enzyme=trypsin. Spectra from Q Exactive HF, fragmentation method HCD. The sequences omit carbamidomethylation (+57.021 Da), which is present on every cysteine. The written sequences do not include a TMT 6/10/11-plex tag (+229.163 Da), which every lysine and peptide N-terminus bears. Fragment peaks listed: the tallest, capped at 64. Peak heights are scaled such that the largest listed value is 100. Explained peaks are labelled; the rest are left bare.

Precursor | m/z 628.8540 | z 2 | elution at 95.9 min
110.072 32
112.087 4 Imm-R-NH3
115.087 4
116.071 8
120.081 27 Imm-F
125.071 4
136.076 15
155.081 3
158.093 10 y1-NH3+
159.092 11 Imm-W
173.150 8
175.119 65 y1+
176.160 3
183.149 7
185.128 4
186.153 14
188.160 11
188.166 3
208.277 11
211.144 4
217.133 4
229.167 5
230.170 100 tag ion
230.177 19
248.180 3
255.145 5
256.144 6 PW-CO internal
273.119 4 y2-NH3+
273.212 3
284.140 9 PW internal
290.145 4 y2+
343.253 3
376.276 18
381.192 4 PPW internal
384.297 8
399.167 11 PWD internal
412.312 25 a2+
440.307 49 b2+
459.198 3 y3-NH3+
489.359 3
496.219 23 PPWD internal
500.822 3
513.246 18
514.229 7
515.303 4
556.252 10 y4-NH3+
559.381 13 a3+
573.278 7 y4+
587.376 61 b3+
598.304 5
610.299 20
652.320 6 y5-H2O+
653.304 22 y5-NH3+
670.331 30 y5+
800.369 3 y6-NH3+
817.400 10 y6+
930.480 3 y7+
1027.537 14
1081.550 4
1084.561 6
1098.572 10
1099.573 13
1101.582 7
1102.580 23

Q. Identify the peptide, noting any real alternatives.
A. PIFPPWDR [99%]

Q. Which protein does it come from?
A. Large ribosomal subunit protein mL37 (MRPL37, Q9BZE1), residues 73 to 80.